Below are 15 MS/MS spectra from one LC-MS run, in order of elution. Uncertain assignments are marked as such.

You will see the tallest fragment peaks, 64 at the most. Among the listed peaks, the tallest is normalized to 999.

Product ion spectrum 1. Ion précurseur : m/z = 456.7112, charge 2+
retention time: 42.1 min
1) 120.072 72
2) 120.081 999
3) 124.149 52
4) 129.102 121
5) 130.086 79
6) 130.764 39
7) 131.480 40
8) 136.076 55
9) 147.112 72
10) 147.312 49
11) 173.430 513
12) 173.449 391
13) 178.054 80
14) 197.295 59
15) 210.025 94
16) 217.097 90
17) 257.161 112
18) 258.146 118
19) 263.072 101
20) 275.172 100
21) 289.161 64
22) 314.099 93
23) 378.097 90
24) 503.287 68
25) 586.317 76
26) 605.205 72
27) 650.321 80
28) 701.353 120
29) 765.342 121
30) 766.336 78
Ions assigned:
m/z 147.112: y(1)
m/z 275.172: y(2)
m/z 503.287: y(4)
m/z 650.321: y(5)
m/z 765.342: y(6)
m/z 129.102: y(1)-H2O
m/z 130.086: y(1)-NH3
m/z 257.161: y(2)-H2O
m/z 258.146: y(2)-NH3
m/z 586.317: y(5)-CH4SO
m/z 378.097: internal DM[Oxidation]D
m/z 120.081: Imm-F
Possible sequences:
* FDM[Oxidation]DIQK, 99%
Precursor error: +2.2 ppm
Residues the ladder does not order: D4-I5

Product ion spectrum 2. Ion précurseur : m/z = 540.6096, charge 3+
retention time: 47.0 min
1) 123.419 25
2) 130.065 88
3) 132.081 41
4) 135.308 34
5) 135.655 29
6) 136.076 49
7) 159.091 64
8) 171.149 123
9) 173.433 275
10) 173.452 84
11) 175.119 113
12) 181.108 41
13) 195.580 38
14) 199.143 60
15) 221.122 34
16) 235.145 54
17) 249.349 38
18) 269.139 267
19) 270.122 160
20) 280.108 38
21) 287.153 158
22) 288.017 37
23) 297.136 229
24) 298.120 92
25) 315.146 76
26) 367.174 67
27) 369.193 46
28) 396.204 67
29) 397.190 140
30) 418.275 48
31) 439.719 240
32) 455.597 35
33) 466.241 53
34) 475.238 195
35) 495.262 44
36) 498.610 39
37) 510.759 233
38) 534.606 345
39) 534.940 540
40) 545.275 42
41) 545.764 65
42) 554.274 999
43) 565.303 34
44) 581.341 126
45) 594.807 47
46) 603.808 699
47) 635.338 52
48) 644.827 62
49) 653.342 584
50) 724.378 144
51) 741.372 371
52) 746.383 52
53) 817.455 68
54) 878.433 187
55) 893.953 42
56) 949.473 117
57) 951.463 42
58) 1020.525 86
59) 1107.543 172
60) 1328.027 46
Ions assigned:
m/z 175.119: y(1)
m/z 949.473: y(9)
m/z 475.238: y(9)^2
m/z 1107.543: y(11)
m/z 554.274: y(11)^2
m/z 603.808: y(12)^2
m/z 746.383: y(14)^2
m/z 545.764: y(11)-NH3^2
m/z 594.807: y(12)-H2O^2
m/z 495.262: b(5)-H2O
m/z 653.342: b(7)-H2O
m/z 534.606: p-H2O^3
m/z 534.940: p-H2O^3 isotope
Possible sequences:
* GAREVASTPASSFPSR, 70%
* anything else, 30%

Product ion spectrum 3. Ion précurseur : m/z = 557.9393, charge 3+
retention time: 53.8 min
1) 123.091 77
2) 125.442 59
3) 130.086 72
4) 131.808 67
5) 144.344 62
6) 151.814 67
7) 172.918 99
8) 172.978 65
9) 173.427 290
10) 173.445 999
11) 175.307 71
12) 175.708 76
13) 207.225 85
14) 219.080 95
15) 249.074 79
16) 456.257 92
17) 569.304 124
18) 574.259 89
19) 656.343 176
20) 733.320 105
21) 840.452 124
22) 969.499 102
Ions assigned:
m/z 569.304: y(5)
m/z 656.343: y(6)
m/z 840.452: y(8)
m/z 969.499: y(9)
m/z 130.086: y(1)-NH3
m/z 219.080: a(2)
Possible sequences:
* MDVQTQEALSPTSHK, 90%
Precursor error: +1.6 ppm
From protein: CDK5 regulatory subunit-associated protein 2 (Cdk5rap2, Q8K389)
Residues the ladder does not order: M1-Q6, A8-L9, P11-K15

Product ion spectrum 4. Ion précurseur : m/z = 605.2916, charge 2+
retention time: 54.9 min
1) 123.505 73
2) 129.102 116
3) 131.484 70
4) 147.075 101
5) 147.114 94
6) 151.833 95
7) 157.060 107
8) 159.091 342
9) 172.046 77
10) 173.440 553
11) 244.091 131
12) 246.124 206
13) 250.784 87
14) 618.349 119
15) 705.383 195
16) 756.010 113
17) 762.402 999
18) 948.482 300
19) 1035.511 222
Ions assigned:
m/z 147.114: y(1)
m/z 618.349: y(5)
m/z 705.383: y(6)
m/z 762.402: y(7)
m/z 948.482: y(8)
m/z 1035.511: y(9)
m/z 129.102: y(1)-H2O
m/z 157.060: b(2)-H2O
m/z 244.091: b(3)-H2O
m/z 147.075: a(2)
m/z 159.091: Imm-W
Possible sequences:
* SSSWGSTEQLK, 99%
Precursor error: +1.1 ppm
From protein: Protein FAM117B (Fam117b, Q3U3E2)
Residues the ladder does not order: T7-L10

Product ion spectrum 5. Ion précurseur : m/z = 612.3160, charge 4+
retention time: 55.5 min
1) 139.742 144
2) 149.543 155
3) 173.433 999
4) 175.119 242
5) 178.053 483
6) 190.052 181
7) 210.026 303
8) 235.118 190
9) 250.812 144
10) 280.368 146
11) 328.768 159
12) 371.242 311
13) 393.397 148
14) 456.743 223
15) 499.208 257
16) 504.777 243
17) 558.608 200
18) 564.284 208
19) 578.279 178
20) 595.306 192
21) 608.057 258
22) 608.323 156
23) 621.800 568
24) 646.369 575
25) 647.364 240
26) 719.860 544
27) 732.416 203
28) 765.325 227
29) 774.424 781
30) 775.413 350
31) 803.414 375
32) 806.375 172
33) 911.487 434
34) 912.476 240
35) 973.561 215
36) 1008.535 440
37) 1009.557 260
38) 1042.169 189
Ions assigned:
m/z 175.119: y(1)
m/z 371.242: y(3)
m/z 646.369: y(5)
m/z 774.424: y(6)
m/z 911.487: y(7)
m/z 1008.535: y(8)
m/z 504.777: y(8)^2
m/z 803.414: b(7)
m/z 578.279: b(10)^2
m/z 621.800: b(11)^2
m/z 719.860: b(13)^2
m/z 775.413: a(7)
m/z 608.057: p-NH3^4
m/z 235.118: internal PH
Possible sequences:
* TEARPFTHSQSPVPHQFQPVR, 90%
Precursor error: +1.9 ppm
From protein: Kinesin-like protein KIF27 (Kif27, Q7M6Z4)
Residues the ladder does not order: T1-T7, H8-Q10, P12-V13, F17-Q18, P19-V20

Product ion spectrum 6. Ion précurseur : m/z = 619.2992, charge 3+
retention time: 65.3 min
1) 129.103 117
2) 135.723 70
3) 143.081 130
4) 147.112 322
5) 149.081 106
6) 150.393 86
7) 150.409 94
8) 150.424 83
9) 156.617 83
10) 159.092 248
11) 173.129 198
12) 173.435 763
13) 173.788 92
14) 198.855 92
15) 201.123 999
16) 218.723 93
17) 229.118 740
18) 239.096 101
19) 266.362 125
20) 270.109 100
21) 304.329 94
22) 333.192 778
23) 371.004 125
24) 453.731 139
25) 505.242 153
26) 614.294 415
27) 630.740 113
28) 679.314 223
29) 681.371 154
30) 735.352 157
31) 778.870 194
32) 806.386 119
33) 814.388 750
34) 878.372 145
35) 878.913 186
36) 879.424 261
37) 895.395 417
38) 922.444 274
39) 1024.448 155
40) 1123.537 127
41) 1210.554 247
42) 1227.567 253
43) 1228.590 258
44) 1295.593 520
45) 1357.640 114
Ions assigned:
m/z 147.112: y(1)
m/z 333.192: y(2)
m/z 505.242: y(4)
m/z 1227.567: y(10)
m/z 614.294: y(10)^2
m/z 735.352: y(12)^2
m/z 778.870: y(13)^2
m/z 814.388: y(14)^2
m/z 878.913: y(15)^2
m/z 229.118: b(2)
m/z 129.103: y(1)-H2O
m/z 1210.554: y(10)-NH3
m/z 201.123: a(2)
m/z 159.092: Imm-W
Possible sequences:
* VEASIEPERNPEGDWK, 99%
Precursor error: +0.5 ppm
From protein: Dickkopf-like protein 1 (Dkkl1, Q9QZL9)
Residues the ladder does not order: I5-E6, P7-E12, G13-D14

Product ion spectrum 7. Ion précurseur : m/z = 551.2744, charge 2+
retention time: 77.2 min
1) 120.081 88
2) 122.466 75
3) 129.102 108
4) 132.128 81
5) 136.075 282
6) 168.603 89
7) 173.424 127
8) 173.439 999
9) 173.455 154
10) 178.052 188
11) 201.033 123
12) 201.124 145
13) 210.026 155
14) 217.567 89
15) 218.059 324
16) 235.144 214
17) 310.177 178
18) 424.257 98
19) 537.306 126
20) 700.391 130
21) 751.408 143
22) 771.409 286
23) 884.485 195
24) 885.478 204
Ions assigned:
m/z 310.177: y(2)
m/z 537.306: y(4)
m/z 771.409: y(6)
m/z 884.485: y(7)
m/z 218.059: b(2)
m/z 129.102: y(1)-H2O
m/z 120.081: Imm-F
m/z 136.075: Imm-Y
Possible sequences:
* GC[Carbamidomethyl]ISFVQYK, 99%
Precursor error: +1.6 ppm
From protein: EF-hand calcium-binding domain-containing protein 10 (Efcab10, Q9D581)
Residues the ladder does not order: G1-C2, S4-F5, V6-Q7, Y8-K9

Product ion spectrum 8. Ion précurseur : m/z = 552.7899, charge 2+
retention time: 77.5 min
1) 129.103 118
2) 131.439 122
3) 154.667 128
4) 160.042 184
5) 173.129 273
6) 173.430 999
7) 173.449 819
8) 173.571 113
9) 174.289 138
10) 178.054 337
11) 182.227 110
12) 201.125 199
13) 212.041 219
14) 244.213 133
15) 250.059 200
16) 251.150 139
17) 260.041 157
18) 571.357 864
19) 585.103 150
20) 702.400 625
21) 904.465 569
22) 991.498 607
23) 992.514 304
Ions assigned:
m/z 571.357: y(5)
m/z 702.400: y(6)
m/z 904.465: y(8)
m/z 991.498: y(9)
m/z 201.125: b(2)
m/z 173.129: a(2)
Possible sequences:
* ISSDMPVSLR, 90%
Precursor error: +0.7 ppm
From protein: RING finger protein 17 (Rnf17, Q99MV7)
Residues the ladder does not order: S3-D4, P6-R10

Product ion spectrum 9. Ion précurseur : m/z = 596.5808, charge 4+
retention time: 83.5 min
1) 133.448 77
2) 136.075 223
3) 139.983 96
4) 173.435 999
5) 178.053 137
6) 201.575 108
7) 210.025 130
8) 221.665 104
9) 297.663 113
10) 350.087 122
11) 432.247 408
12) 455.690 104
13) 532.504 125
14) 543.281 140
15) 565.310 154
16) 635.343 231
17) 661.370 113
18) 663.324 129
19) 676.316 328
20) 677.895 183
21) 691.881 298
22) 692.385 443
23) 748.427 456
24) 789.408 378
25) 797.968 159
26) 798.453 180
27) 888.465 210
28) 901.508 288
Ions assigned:
m/z 432.247: y(4)
m/z 676.316: y(6)
m/z 789.408: y(7)
m/z 888.465: y(8)
m/z 565.310: b(5)
m/z 635.343: b(12)^2
m/z 691.881: b(13)^2
m/z 748.427: b(14)^2
m/z 797.968: b(15)^2
m/z 543.281: y(5)-H2O
m/z 901.508: y(17)-NH3^2
m/z 692.385: b(13)^2 isotope
Possible sequences:
* VPRPDGKPDHLGLLVLDEPSTK, 90%
Precursor error: +1.4 ppm
From protein: Intraflagellar transport protein 46 homolog (Ift46, Q9DB07)
Residues the ladder does not order: V1-D5, G6-G12, D17-E18, P19-K22

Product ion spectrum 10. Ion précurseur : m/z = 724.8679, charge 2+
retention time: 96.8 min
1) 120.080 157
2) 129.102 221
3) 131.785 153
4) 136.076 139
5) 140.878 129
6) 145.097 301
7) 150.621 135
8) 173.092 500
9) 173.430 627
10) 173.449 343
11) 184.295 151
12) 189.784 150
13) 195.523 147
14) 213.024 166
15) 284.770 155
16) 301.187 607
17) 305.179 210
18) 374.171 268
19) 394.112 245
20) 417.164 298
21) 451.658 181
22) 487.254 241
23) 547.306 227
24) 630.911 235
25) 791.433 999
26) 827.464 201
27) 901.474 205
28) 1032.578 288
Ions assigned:
m/z 305.179: y(3)
m/z 547.306: y(5)
m/z 791.433: y(7)
m/z 1032.578: y(9)
m/z 173.092: b(2)
m/z 417.164: b(4)
m/z 129.102: y(1)-H2O
m/z 901.474: y(8)-H2O
m/z 145.097: a(2)
m/z 374.171: internal PFE
m/z 487.254: internal PFEI
m/z 120.080: Imm-F
Possible sequences:
* TAEDLQPFEISAK, 90%
Precursor error: +1.2 ppm
From protein: Coiled-coil domain-containing protein 73 (Ccdc73, Q8CDM4)
Residues the ladder does not order: T1-A2, E3-D4, L5-Q6, P7-F8, E9-I10, S11-K13

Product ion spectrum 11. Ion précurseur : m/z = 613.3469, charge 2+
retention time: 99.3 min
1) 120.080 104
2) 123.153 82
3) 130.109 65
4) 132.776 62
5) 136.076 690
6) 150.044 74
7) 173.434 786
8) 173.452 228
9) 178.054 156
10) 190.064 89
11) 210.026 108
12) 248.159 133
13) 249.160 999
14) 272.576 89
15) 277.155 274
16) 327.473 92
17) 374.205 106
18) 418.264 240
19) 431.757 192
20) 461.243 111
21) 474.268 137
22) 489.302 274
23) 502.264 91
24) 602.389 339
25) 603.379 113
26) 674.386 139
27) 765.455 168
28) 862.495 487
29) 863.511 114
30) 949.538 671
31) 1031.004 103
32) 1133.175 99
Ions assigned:
m/z 248.159: y(2)
m/z 418.264: y(4)
m/z 489.302: y(5)
m/z 602.389: y(6)
m/z 765.455: y(7)
m/z 862.495: y(8)
m/z 431.757: y(8)^2
m/z 949.538: y(9)
m/z 277.155: b(2)
m/z 461.243: b(4)
m/z 249.160: a(2)
m/z 374.205: internal PYL
m/z 502.264: internal PYLAG
m/z 136.076: Imm-Y
Possible sequences:
* YISPYLAGITK, 99%
Precursor error: +3.1 ppm
From protein: GI:13385330 (1700010I14Rik, Q7TPG0)
Residues the ladder does not order: Y1-I2, G8-I9, T10-K11

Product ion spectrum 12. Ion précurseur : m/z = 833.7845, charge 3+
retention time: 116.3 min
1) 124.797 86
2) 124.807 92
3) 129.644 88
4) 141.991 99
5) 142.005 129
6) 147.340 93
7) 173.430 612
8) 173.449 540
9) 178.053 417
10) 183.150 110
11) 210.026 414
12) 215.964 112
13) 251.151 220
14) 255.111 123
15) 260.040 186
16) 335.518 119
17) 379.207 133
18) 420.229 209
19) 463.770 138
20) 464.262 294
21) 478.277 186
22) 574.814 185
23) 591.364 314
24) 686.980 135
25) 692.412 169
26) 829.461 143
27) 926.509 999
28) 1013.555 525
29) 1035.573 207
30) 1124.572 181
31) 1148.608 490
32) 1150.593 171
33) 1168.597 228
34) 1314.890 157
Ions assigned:
m/z 420.229: y(3)
m/z 829.461: y(7)
m/z 926.509: y(8)
m/z 1013.555: y(9)
m/z 251.151: b(2)
m/z 379.207: b(3)
m/z 478.277: b(4)
m/z 591.364: b(5)
m/z 692.412: b(6)
m/z 1148.608: b(10)
m/z 574.814: b(10)^2
m/z 1124.572: y(10)-NH3
Possible sequences:
* HLQVITLDNNPLQSPPAQIC[Carbamidomethyl]IK, 90%
Precursor error: +0.1 ppm
From protein: DISP complex protein LRCH3 (Lrch3, Q8BVU0)
Residues the ladder does not order: H1-L2, L7-N10, P11-Q13, P16-I19, C20-K22

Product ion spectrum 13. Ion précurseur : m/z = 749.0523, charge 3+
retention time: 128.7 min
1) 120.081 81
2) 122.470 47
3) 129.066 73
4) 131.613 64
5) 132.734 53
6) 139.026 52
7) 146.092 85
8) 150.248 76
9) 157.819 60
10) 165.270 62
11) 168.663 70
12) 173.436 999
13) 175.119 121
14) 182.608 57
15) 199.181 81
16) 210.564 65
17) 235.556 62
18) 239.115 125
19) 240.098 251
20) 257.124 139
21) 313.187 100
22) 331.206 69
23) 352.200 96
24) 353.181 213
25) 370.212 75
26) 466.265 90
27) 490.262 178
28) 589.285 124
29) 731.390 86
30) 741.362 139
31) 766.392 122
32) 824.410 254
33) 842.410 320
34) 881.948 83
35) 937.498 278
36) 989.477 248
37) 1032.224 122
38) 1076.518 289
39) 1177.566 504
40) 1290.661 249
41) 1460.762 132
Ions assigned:
m/z 175.119: y(1)
m/z 490.262: y(4)
m/z 741.362: y(6)
m/z 989.477: y(8)
m/z 1076.518: y(9)
m/z 1177.566: y(10)
m/z 589.285: y(10)^2
m/z 1290.661: y(11)
m/z 1460.762: y(13)
m/z 766.392: y(14)^2
m/z 257.124: b(2)
m/z 370.212: b(3)
m/z 842.410: b(8)
m/z 239.115: b(2)-H2O
m/z 240.098: b(2)-NH3
m/z 352.200: b(3)-H2O
m/z 353.181: b(3)-NH3
m/z 466.265: b(4)-NH3
m/z 824.410: b(8)-H2O
m/z 937.498: b(9)-H2O
m/z 129.066: internal AG
m/z 313.187: internal AAGL
m/z 120.081: Imm-F
Possible sequences:
* QQLLC[Carbamidomethyl]AAGLLTSFTNHTVDR, 99%
Precursor error: +1.3 ppm
From protein: Pericentrin (Pcnt, P48725)
Residues the ladder does not order: L4-A6, F13-T14, N15-H16, T17-D19

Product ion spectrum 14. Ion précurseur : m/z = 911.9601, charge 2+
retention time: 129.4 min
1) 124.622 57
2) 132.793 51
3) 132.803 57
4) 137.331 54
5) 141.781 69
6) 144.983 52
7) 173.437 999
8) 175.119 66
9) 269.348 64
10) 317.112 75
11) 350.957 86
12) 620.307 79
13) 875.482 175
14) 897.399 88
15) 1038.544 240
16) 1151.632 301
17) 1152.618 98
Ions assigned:
m/z 175.119: y(1)
m/z 875.482: y(7)
m/z 1038.544: y(8)
m/z 1151.632: y(9)
m/z 317.112: b(3)
Possible sequences:
* DNSQNILYLQMNTLR, 90%
Precursor error: +0.7 ppm
Residues the ladder does not order: D1-S3, Q4-I6, L9-L14

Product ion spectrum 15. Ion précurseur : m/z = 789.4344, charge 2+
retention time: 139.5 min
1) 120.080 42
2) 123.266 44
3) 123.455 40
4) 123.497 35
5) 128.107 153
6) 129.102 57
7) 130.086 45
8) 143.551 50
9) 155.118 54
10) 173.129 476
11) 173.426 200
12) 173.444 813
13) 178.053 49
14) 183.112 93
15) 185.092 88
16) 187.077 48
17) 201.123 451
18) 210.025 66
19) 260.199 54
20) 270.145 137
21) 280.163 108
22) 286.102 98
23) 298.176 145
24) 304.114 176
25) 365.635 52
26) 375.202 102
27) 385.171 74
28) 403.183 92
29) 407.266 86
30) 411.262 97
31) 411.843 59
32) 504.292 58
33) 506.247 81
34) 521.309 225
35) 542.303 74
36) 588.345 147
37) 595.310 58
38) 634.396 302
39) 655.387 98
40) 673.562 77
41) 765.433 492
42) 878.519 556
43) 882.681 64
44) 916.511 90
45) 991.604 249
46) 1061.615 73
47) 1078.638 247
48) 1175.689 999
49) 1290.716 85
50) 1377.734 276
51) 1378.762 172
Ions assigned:
m/z 260.199: y(2)
m/z 407.266: y(3)
m/z 521.309: y(4)
m/z 634.396: y(5)
m/z 765.433: y(6)
m/z 878.519: y(7)
m/z 991.604: y(8)
m/z 1078.638: y(9)
m/z 1175.689: y(10)
m/z 588.345: y(10)^2
m/z 1290.716: y(11)
m/z 1377.734: y(12)
m/z 201.123: b(2)
m/z 403.183: b(4)
m/z 129.102: y(1)-H2O
m/z 130.086: y(1)-NH3
m/z 1061.615: y(9)-NH3
m/z 183.112: b(2)-H2O
m/z 270.145: b(3)-H2O
m/z 385.171: b(4)-H2O
m/z 173.129: a(2)
m/z 185.092: internal PS
m/z 286.102: internal TSD-H2O
m/z 298.176: internal PSL
m/z 304.114: internal TSD
m/z 375.202: internal LNF
m/z 411.262: internal PSLL
m/z 506.247: internal MLNF
m/z 542.303: internal PSLLM
m/z 655.387: internal PSLLML
m/z 120.080: Imm-F
Possible sequences:
* VTSDPSLLMLNFLK, 99%
Precursor error: +0.5 ppm
From protein: Tudor domain-containing protein 6 (Tdrd6, P61407)
Residues the ladder does not order: V1-T2, L13-K14

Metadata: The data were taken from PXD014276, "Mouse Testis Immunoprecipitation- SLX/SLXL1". Biological source: Mus musculus. Immunoprecipitation of SLX/SLXL1 from mouse testis lysate followed by mass spectrometry. Testes from wild type, Slx knockout, Slxl1 knockout and double knockout males were compared to identify interacting proteins. Recorded for this sample: material: testis lysate; treatment: SLX/SLXL1 antibody immunoprecipitation. For digestion, trypsin was used. The fragmentation method was HCD.